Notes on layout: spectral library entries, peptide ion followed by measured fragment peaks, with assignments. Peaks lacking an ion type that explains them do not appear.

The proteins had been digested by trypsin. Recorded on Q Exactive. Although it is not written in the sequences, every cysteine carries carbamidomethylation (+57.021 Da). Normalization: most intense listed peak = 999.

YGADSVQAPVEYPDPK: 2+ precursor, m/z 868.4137
129.103 (64) y1-H2O,
136.076 (334) Imm-Y,
147.113 (52) y1,
197.128 (41) int(PV),
221.092 (284) b2,
226.155 (156) y2-H2O,
244.092 (37) int(GAD),
244.166 (999) y2,
292.129 (87) b3,
326.171 (65) int(PVE),
376.151 (46) int(YPD),
407.156 (144) b4,
456.245 (336) y4,
489.234 (181) int(PVEY),
619.308 (152) y5,
701.314 (181) int(PVEYPD),
748.353 (55) y6,
944.473 (412) y8,
1015.508 (171) y9,
1126.541 (77) y10-NH3,
1143.563 (52) y10
Reliability: secure

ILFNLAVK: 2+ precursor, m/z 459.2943
72.082 (25) Imm-V,
84.082 (21) Imm-K-NH3,
86.097 (999) Imm-L/I,
87.056 (10) Imm-N,
120.081 (55) Imm-F,
129.102 (23) y1-H2O,
130.086 (22) y1-NH3,
147.113 (41) y1,
185.129 (11) int(LA),
199.181 (275) a2,
227.175 (53) b2,
228.135 (10) int(NL),
246.181 (30) y2,
262.119 (56) int(FN),
299.171 (29) int(NLA),
317.218 (42) y3,
375.203 (82) int(LFN),
398.240 (14) int(NLAV),
430.303 (20) y4,
446.240 (54) int(FNLA),
544.346 (28) y5,
691.414 (139) y6,
804.499 (37) y7
Reliability: secure